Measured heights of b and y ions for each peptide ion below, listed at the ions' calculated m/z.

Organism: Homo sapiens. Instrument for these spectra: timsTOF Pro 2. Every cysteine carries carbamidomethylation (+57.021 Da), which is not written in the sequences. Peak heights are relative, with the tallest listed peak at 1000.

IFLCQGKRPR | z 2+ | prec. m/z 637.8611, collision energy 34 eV
261.160, 394 = b2
272.172, 1000 = y2
374.244, 128 = b3
428.273, 106 = y3
613.389, 213 = y5
719.354, 287 = b6
741.448, 106 = y6
901.478, 138 = y7
1003.551, 106 = b8
1014.563, 128 = y8

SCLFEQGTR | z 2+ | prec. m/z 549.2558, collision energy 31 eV
248.070, 479 = b2
361.154, 358 = b3
461.247, 1000 = y4
590.289, 339 = y5
737.358, 151 = y6
850.442, 255 = y7
1010.472, 182 = y8

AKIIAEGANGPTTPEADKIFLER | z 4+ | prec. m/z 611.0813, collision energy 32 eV
304.162, 868 = y2
560.803, 849 = y9²⁺
564.314, 208 = y4
609.330, 830 = y10²⁺
626.387, 943 = b6
677.398, 623 = y5
683.409, 189 = b7
991.557, 415 = y8
1120.600, 208 = y9
1217.652, 736 = y10
1318.700, 1000 = y11